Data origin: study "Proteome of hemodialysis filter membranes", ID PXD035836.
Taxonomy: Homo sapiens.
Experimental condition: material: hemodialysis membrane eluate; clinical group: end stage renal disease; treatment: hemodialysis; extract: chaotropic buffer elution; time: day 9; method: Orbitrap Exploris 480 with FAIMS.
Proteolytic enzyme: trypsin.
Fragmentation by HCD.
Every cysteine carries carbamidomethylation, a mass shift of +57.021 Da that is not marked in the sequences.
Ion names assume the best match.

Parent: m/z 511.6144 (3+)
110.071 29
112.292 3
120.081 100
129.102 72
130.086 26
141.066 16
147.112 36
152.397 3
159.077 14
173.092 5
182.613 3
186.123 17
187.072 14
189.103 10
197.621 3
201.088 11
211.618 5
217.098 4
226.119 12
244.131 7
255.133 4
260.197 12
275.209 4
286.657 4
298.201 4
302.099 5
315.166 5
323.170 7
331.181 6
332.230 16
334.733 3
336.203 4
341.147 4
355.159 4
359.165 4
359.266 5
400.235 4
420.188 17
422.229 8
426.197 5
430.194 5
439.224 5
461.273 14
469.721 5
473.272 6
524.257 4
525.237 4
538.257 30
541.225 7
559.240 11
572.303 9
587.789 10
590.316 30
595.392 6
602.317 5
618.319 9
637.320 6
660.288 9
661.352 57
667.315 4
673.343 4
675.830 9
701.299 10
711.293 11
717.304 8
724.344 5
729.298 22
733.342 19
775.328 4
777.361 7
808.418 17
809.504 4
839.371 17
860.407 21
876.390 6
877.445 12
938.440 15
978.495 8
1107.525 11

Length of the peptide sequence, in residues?
13 amino acid residues.

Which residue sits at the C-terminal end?
Lysine [K].

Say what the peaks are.
129.102 (y1-H2O+), 147.112 (y1+), 538.257 (b9++), 110.071 (immonium H), 130.086 (y1-NH3+), 839.371 (b7+), 420.188 (b7++), 938.440 (b8+), 260.197 (y2+), 587.789 (b10++), 422.229 (b3+), 637.320 (b11++), 595.392 (y5+), 724.344 (b6+), 211.618 (b3++), 469.721 (b8++), 359.266 (y3+), 430.194 (int SQDV), 255.133 (b4++), 336.203 (int VHV), 809.504 (y7+), 298.201 (y5++)

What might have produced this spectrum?
RQHSSQDVHVVLK - high

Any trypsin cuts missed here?
Total missed: 1 (after R1).

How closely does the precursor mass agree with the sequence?
Theoretical m/z 511.6146; mass error -0.4 ppm.

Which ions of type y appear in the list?
y1, y2, y3, y5 and y7.

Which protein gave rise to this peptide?
NSFL1 cofactor p47 (NSFL1C, Q9UNZ2), residues 173 to 185.